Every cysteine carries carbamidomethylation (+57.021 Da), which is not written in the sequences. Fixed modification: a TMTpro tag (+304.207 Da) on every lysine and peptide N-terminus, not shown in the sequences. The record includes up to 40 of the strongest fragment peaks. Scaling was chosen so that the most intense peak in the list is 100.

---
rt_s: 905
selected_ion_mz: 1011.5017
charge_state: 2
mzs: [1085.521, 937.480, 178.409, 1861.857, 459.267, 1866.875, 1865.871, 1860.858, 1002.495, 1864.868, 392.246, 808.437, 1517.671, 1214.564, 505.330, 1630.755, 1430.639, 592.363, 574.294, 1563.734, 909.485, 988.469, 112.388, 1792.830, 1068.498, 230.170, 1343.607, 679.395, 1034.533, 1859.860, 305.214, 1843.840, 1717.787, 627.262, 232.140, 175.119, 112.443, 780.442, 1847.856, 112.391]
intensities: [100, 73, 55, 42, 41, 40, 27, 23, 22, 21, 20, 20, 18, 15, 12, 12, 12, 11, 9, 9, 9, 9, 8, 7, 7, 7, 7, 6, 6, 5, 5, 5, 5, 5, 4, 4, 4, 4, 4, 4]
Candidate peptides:
#1 SLSSEEPPTSEDQVGR (confidence 99%)
Mods: only the fixed ones
Precursor mass error: +0.7 ppm
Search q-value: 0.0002
Taxon: Homo sapiens
Neutral mass: 2020.989 Da
Residues whose order the peaks leave open: P8-E11, Q13-V14
Fragment matches: y10 at 1085.521, b6 at 937.480, y4 at 459.267, prec-H2O++ at 1002.495, b1 at 392.246, b5 at 808.437, y14 at 1517.671, y11 at 1214.564, b2 at 505.330, y15 at 1630.755, y13 at 1430.639, b3 at 592.363, y5 at 574.294, b12 at 1563.734, a6 at 909.485, y9 at 988.469, y10-NH3 at 1068.498, y12 at 1343.607, b4 at 679.395, b7 at 1034.533, tag ion at 305.214, PPTSED internal at 627.262, y2 at 232.140, y1 at 175.119, a5 at 780.442

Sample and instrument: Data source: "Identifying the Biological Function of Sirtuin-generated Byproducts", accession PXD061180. Source organism: Homo sapiens. The sample: strain: HCT116; material: cell lysate; extract: soluble fraction after 48-58 °C heat gradient; multiplexed treatments: water control, O-acetyl-ADP-ribose, ADP-ribose, nicotinamide, NAD, AMP (1 mM each). The protein sample was treated with trypsin for digestion. Mass spectrometer: Orbitrap Fusion Lumos. Fragmentation method: HCD.